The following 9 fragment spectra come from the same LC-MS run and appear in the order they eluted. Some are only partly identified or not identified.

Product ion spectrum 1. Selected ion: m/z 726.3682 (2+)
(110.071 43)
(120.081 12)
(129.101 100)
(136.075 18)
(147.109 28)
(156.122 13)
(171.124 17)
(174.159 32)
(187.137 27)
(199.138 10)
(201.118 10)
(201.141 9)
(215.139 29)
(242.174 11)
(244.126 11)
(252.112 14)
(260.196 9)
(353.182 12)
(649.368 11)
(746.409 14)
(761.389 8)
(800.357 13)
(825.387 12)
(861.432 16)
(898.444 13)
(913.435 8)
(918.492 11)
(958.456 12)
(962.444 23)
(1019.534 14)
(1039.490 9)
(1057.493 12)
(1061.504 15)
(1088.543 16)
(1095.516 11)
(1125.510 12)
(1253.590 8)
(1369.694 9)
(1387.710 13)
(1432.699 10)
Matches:
#1 ELLHEYDYQIK via the M+1 peak (confidence 0.75)
Labelled peaks:
y2 260.20
y7 958.46
y8 1095.52
y1-H2O 129.10
a2 215.14
immonium H 110.07
immonium Y 136.08

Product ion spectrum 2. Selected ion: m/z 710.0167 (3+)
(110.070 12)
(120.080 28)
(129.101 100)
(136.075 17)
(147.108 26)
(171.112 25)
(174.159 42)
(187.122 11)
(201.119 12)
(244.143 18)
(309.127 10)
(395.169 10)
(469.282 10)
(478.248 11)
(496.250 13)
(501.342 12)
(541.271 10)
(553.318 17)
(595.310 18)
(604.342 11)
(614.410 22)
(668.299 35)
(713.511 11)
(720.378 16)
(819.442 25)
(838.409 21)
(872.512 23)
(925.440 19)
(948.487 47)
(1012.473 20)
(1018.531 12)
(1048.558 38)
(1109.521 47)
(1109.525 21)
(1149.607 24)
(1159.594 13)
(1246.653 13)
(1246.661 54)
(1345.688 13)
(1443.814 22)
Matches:
#1 TKEVVDFQAPSSGLGDYTGR via the M+1 peak (confidence 0.90)
Formula: C92H143N25O33
Labelled peaks:
y4 496.25
y6 668.30
y8 838.41
y9 925.44
y10 1012.47
y11 1109.52
b9 1018.53
y4-H2O 478.25
immonium F 120.08
immonium Y 136.08

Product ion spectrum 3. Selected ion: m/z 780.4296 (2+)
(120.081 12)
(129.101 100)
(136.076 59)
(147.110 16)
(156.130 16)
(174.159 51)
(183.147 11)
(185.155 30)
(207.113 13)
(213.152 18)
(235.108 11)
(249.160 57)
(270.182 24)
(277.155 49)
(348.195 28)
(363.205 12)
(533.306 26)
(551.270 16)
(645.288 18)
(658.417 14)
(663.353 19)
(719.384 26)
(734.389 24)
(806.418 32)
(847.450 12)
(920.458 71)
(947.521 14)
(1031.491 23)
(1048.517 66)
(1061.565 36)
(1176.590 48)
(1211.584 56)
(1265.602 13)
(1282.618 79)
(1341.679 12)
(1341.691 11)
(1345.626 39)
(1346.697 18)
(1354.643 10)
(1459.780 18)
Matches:
#1 VLGIDGGPGKEELFK via the M+1 peak (confidence 0.99)
Formula: C71H115N17O22
Labelled peaks:
y8 947.52
y10 1061.57
y11 1176.59
y13 1346.70
y14 1459.78
b3 270.18
y1-H2O 129.10
y2-NH3 277.16
immonium F 120.08

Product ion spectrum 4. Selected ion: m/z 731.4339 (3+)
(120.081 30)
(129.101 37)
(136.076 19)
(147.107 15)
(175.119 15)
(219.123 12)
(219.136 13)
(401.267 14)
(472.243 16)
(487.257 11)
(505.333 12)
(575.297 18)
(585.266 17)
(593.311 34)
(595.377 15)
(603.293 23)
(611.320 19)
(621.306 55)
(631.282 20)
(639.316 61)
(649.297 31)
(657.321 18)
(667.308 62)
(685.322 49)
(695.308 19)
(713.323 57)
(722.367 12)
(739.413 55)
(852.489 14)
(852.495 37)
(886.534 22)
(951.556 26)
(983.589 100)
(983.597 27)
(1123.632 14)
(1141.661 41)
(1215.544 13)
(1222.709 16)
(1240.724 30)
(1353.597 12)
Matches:
#1 NKPITANIVVGTPGTVLDLIR via the M+1 peak (confidence 0.90)
Formula: C98H171N27O29
Labelled peaks:
y1 175.12
y8 886.53
y9 983.59
y11 1141.66
y12 1240.72
b7 739.41
b8 852.50
b9 951.56
y12-H2O 1222.71

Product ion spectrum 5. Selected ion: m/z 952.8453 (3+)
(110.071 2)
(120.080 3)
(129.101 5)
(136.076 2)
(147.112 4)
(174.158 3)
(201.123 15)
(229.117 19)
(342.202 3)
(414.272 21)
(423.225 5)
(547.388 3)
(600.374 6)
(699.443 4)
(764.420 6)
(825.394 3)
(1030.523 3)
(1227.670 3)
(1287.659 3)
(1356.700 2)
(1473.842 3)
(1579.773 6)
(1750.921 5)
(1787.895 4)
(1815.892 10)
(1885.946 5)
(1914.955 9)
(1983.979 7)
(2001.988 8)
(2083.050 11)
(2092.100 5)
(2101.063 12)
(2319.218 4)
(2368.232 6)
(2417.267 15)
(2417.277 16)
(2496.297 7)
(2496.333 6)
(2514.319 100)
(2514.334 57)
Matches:
#1 DLIPPLDILDHEKEYEVHVSVPGIK via the M+1 peak (confidence 0.90)
Formula: C131H207N31O40
Labelled peaks:
y1 147.11
y4 414.27
y6 600.37
y7 699.44
y11 1227.67
y12 1356.70
y15 1750.92
y18 2092.10
y21 2417.27
y22 2514.32
b2 229.12
b3 342.20
b7 764.42
y1-H2O 129.10
y22-H2O 2496.30
b17-H2O 2001.99
a2 201.12
internal-PPLD 423.23
immonium H 110.07
immonium Y 136.08

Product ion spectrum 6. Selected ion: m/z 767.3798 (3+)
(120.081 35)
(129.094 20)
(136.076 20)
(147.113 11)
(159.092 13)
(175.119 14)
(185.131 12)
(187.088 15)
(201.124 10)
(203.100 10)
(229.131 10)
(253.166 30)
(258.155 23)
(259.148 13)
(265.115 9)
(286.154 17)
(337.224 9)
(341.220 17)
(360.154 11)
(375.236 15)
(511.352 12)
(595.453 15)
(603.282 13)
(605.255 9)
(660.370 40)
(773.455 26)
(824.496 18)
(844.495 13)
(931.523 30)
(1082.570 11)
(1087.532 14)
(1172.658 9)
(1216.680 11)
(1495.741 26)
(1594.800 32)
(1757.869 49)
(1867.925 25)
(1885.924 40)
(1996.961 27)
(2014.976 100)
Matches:
#1 VWEQYVADDLQSALGLDSLR with a sodium ion in place of a proton (+21.982 Da) (unlocalised) (confidence 0.90)
Labelled peaks:
y1 175.12
y3 375.24
y6 660.37
y7 773.46
y8 844.50
y9 931.52
y11 1172.66
y14 1495.74
y15 1594.80
y16 1757.87
y17 1885.92
y18 2014.98
b2 286.15
y17-H2O 1867.93
y18-H2O 1996.96
internal-SL 201.12
immonium Y 136.08
immonium W 159.09

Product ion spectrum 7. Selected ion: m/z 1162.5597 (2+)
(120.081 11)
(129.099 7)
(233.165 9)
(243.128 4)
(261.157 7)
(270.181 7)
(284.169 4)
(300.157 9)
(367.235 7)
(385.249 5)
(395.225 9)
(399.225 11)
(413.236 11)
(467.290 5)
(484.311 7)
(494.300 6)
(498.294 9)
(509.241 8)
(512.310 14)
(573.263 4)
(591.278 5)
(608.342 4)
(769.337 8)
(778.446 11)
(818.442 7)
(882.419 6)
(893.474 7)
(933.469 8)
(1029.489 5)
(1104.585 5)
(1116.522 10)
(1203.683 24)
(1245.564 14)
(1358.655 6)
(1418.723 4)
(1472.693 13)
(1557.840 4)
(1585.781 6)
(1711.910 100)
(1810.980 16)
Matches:
#1 FLENSFINIESFLNEEYSK via the M+1 peak (confidence 0.99)
Formula: C107H155N23O35
Labelled peaks:
y6 769.34
y7 882.42
y8 1029.49
y9 1116.52
y10 1245.56
y11 1358.66
y12 1472.69
y13 1585.78
b2 261.16
b5 591.28
b5-H2O 573.26
a2 233.17
immonium F 120.08

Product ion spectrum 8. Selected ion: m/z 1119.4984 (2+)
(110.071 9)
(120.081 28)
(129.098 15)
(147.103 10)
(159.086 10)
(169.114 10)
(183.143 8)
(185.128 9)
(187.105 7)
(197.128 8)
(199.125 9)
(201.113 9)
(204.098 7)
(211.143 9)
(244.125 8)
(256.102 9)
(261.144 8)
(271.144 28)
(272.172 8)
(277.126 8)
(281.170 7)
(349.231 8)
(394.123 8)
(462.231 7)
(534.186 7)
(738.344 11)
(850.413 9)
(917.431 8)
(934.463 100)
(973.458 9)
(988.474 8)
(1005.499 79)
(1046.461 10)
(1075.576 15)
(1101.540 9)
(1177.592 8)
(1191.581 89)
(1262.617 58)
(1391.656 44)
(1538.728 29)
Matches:
#1 GTDYDFFEAWAPVFESEAR via the M+1 peak (confidence 0.90)
Formula: C104H137N23O33
Labelled peaks:
y4 462.23
y6 738.34
y8 934.46
y9 1005.50
y10 1191.58
y11 1262.62
y12 1391.66
y13 1538.73
y8-NH3 917.43
y9-NH3 988.47
b5-H2O 534.19
internal-PV 197.13
internal-DYD 394.12
immonium F 120.08

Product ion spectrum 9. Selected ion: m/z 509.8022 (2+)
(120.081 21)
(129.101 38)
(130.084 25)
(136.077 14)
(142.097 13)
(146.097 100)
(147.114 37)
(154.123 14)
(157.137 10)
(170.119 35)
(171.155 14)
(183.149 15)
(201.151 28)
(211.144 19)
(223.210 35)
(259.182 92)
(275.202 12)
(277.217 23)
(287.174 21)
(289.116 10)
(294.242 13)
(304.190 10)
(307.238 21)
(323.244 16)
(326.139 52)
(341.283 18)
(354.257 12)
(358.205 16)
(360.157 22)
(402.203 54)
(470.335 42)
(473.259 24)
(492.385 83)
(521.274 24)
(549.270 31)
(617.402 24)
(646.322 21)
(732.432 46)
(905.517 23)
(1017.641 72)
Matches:
#1 [Delta:H(2)C(2)]-IFDFPLIK (confidence 0.65)
Labelled peaks:
y1 147.11
y4 470.34
y5 617.40
y6 732.43
b2 287.17
b3 402.20
b4 549.27
b5 646.32
y1-H2O 129.10
y1-NH3 130.08
y6-NH3²⁺ 358.21
a2 259.18
a4 521.27
internal-DFP 360.16
immonium F 120.08

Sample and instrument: The sample was digested using trypsin.